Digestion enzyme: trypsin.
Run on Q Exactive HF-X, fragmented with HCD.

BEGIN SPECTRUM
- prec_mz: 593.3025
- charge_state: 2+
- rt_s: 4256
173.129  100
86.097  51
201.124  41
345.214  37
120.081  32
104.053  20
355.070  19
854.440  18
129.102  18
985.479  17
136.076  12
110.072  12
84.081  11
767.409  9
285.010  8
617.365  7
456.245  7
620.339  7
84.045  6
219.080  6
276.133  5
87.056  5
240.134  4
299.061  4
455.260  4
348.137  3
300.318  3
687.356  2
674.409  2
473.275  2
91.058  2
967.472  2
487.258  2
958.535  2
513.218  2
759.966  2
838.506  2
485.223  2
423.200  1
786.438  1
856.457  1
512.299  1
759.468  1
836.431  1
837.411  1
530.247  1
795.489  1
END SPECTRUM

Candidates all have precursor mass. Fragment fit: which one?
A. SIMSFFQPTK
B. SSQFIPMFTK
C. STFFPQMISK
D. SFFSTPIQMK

It's A: SIMSFFQPTK.

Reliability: confident, 99%
Annotation: imm(Q-NH3) 84.045, imm(K-NH3) 84.081, imm(L/I) 86.097, imm(M) 104.053, imm(F) 120.081, y1-H2O 129.102, a2 173.129, b2 201.124, int(MS) 219.080, int(FQ) 276.133, y3 345.214, int(FFQ) 423.200, y4-H2O 455.260, y4-NH3 456.245, y4 473.275, int(MSFF) 513.218, y5 620.339, y6 767.409, y7-H2O 836.431, y7-NH3 837.411, y7 854.440, y8-H2O 967.472, y8 985.479